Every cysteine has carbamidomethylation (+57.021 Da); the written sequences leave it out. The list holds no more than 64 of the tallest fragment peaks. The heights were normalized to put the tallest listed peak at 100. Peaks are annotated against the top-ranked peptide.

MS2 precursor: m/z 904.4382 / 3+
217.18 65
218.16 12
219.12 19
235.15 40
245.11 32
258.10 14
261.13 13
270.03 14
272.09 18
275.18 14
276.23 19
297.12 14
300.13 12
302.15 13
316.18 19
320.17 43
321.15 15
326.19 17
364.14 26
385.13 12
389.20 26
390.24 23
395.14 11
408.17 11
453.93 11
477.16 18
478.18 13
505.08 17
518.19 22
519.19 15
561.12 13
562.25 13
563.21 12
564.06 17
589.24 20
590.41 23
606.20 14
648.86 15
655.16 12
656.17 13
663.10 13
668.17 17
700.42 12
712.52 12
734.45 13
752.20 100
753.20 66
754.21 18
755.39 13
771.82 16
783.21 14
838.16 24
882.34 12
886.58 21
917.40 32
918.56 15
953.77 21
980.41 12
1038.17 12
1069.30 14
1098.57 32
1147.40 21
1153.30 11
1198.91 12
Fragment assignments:
505.08  y4
668.17  y5 +Y
783.21  y6 +D
882.34  y7 +V
1198.91  y21^2
245.11  b2 +ML
316.18  b3 +A
385.13  b4-18
217.18  a2
Likeliest peptide: MLASNPDLLM(ox)LDEPTTAVDYDSRK (90%)
Mods: oxidation on M10 | Calculated monoisotopic mass: 2710.2830 Da | Precursor error: +3.6 ppm | Explained intensity: 16% | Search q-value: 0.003 | Source protein: High-affinity zinc uptake system ATP-binding protein ZnuC (znuC, O34946) | Residues: 151-174 | Neutral mass: 2710.293 Da | Residues the ladder does not order: M1-L2, S4-A17, D21-K24

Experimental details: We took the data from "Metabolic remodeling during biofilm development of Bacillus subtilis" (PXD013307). Origin (species): Bacillus subtilis subsp. subtilis NCIB 3610 = ATCC 6051 = DSM 10. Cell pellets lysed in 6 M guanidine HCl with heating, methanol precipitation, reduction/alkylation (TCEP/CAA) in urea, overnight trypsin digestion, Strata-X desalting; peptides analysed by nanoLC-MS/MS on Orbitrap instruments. Sample conditions: strain: NCIB 3610; material: pellicle biofilm cells; time: 32 h. Protein cleavage by trypsin. Fragmentation = HCD. Fragment m/z values are accurate only to about 0.5.